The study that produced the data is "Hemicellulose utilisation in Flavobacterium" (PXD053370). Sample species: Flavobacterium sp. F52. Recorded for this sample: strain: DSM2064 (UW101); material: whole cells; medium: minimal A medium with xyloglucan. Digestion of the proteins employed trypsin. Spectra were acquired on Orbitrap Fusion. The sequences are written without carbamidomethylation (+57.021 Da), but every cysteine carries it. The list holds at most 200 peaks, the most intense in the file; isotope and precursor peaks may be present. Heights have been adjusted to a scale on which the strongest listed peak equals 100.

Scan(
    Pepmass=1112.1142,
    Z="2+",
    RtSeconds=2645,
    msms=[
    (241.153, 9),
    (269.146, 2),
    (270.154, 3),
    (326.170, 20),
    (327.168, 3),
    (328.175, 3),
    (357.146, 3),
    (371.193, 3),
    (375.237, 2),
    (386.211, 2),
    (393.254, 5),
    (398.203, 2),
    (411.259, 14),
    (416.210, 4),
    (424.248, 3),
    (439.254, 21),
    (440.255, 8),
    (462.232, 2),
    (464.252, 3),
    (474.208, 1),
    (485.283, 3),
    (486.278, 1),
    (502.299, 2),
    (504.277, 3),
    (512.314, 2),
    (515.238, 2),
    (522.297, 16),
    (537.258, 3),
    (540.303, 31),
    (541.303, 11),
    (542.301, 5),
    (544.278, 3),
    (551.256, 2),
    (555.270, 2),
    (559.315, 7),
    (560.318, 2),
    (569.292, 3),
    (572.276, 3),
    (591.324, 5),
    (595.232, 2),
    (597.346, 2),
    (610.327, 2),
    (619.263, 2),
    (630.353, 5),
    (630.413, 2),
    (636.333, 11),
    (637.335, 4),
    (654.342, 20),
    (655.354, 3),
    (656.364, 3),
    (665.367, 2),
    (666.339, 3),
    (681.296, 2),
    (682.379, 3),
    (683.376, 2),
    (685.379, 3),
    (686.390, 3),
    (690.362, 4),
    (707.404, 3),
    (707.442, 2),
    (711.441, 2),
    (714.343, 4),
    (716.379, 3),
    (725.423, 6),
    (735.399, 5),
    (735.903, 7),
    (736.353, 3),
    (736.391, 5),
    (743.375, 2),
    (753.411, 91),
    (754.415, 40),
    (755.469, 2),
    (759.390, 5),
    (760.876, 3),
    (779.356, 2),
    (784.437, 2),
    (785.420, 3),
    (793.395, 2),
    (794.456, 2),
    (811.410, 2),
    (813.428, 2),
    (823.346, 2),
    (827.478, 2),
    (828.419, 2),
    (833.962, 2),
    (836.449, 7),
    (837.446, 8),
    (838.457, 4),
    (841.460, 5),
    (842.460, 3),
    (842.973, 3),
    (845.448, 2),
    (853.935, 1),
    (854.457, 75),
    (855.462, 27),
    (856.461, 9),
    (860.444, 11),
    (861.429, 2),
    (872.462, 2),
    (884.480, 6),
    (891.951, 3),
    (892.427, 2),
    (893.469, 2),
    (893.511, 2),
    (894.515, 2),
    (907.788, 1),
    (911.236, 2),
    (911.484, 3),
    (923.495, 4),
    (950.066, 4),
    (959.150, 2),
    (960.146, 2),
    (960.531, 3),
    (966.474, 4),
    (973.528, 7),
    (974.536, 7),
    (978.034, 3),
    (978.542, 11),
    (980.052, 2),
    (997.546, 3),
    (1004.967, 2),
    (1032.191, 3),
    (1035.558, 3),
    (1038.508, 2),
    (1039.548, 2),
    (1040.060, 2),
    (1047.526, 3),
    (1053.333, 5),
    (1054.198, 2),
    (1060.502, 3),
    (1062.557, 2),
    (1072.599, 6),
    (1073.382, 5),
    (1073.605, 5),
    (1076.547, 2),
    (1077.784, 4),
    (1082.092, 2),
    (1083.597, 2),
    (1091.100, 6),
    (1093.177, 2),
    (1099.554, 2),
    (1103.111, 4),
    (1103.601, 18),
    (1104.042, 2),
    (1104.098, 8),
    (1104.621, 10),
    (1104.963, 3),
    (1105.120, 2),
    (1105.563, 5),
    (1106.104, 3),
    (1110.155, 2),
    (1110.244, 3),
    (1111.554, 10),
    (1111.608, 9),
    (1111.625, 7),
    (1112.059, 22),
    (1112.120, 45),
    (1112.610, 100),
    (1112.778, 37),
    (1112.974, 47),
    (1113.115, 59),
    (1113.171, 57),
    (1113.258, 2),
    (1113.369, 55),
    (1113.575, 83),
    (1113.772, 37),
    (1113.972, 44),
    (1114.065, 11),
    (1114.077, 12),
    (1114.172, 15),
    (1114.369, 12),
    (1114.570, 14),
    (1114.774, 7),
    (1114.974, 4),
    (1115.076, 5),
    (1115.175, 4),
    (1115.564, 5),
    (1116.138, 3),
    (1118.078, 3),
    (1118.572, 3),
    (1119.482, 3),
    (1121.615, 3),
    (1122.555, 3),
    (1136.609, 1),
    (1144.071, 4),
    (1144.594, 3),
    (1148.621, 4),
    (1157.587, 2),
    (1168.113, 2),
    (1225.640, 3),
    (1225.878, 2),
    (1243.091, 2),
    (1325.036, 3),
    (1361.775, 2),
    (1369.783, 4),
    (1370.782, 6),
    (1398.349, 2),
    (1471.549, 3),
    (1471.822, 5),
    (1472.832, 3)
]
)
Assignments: 502.30 -> y4, 559.32 -> y5 +G, 630.35 -> y6 +A, 759.39 -> y7 +E, 860.44 -> y8 +T, 973.53 -> y9 +L, 1072.60 -> y10 +V, 1369.78 -> y13 +PTV, 685.38 -> y13(2+), 735.90 -> y14(2+) +T, 978.03 -> y19(2+), 269.15 -> b2 +[Delta:H(2)C(2)]-EI, 326.17 -> b3 +G, 439.25 -> b4 +I, 540.30 -> b5 +T, 654.34 -> b6 +N, 753.41 -> b7 +V, 854.46 -> b8 +T, 833.96 -> y16-NH3(2+), 884.48 -> y17-NH3(2+), 522.30 -> b5-H2O, 636.33 -> b6-H2O, 735.40 -> b7-H2O, 736.39 -> b7-NH3, 836.45 -> b8-H2O, 837.45 -> b8-NH3, 241.15 -> a2, 411.26 -> a4, 1103.11 -> p-H2O(2+), 1103.60 -> p-NH3(2+), 416.21 -> int TNVT, 440.26 -> b4+i, 541.30 -> b5+i, 560.32 -> y5+i, 637.34 -> b6-H2O+i, 754.42 -> b7+i, 855.46 -> b8+i, 856.46 -> b8+2i, 974.54 -> y9+i, 1073.61 -> y10+i, 1104.10 -> p-NH3(2+)+i, 1370.78 -> y13+i
Suggested sequence: [Delta:H(2)C(2)]-EIGITNVTPTVVLTEAGQNLK 0.90
PTMs: an acetaldehyde adduct on the N-terminus | Monoisotopic mass: 2222.2158 Da | Precursor mass error: -0.9 ppm | Bonds covered: 14 of 20 | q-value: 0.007 | Stretches of unproven order: E1-I2, P9-V11, Q18-K21